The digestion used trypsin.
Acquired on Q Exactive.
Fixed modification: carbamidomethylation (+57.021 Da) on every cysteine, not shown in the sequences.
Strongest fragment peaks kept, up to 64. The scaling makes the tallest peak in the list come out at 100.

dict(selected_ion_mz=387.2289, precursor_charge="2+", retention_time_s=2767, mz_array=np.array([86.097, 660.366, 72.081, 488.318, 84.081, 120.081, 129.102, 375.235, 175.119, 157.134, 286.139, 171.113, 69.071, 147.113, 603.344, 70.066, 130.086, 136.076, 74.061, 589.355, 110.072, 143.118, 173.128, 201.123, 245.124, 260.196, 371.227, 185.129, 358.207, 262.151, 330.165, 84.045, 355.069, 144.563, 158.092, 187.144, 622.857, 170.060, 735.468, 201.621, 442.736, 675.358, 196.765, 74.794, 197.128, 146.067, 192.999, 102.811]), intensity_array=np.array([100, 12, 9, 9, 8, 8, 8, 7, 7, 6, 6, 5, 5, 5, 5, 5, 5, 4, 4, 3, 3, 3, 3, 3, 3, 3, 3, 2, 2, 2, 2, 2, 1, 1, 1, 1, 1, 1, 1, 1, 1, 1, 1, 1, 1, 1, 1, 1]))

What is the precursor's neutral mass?
772.443 Da, the result of (m/z minus 1.00728) times 2.

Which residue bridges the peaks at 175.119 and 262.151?
The gap comes to 87.032. The residue that fits is serine (S), residue mass 87.032.

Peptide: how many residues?
Length: 7 residues.

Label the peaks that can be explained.
175.119 (y(1) +R), 262.151 (y(2) +S), 375.235 (y(3) +L), 488.318 (y(4) +I), 603.344 (y(5) +D), 660.366 (y(6) +G), 171.113 (b(2) +IG), 286.139 (b(3) +D), 158.092 (y(1)-NH3), 245.124 (y(2)-NH3), 358.207 (y(3)-NH3), 143.118 (a(2)), 173.128 (int LS-CO), 201.123 (int LS), 86.097 (imm(L/I))

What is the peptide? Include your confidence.
IGDILSR
Estimated confidence: 0.98